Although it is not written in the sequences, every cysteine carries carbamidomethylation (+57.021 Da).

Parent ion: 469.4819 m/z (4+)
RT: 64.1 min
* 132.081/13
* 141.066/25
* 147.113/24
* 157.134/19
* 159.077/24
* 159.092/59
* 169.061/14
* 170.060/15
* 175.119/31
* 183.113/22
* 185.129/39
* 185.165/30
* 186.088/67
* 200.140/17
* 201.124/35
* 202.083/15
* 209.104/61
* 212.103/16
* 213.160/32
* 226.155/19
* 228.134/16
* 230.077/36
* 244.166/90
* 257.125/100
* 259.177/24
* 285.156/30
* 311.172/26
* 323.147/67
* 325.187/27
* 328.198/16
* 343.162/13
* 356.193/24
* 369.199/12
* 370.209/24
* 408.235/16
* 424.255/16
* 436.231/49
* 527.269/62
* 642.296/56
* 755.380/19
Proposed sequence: AHNIINDINDIDGTGHR
ID confidence: 99%
Alternatives: none
Matched intensity: 30%
Source protein: Acetate kinase (ackA, Q99TF2)
Position in protein: 74-90
Precursor neutral mass: 1873.898 Da
Fragment annotation:
m/z 175.12: y1
m/z 209.10: b2
m/z 323.15: b3
m/z 343.16: internal IND
m/z 369.20: y3
m/z 408.24: a4
m/z 436.23: b4
m/z 527.27: y5
m/z 642.30: y6
m/z 755.38: y7

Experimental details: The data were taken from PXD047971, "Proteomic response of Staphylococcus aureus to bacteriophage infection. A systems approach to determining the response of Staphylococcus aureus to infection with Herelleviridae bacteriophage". Origin (species): Staphylococcus aureus. Recorded for this sample: strain: SA191REV (sequence type 239); material: cells; medium: LB. Protease used: trypsin. Mass spectrometer used: Q Exactive HF.